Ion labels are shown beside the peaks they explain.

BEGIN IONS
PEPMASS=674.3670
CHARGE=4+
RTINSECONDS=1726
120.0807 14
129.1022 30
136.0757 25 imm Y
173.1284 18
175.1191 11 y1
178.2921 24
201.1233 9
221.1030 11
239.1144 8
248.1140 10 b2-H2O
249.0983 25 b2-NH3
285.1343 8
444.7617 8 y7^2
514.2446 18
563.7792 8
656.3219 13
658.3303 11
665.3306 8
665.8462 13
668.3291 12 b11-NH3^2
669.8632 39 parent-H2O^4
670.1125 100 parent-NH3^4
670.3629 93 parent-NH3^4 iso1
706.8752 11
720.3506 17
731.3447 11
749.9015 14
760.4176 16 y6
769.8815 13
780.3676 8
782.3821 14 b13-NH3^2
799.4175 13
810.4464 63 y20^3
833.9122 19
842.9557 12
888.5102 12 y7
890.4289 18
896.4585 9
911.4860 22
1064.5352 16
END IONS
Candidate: QHPDLVRDYVEVELLKETELIR
Chance of being right: 60%
Neutral mass: 2693.439 Da

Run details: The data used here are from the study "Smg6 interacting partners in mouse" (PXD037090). The biological source of the sample is Mus musculus. Experimental condition: material: chromatoid body from testis; genotype: control (Smg6 floxed, Ngn3-Cre negative); extract: DDX4 immunoprecipitation (chromatoid body isolation). Digestion enzyme: trypsin. Spectra were acquired by HCD fragmentation; the instrument was LTQ Orbitrap Elite.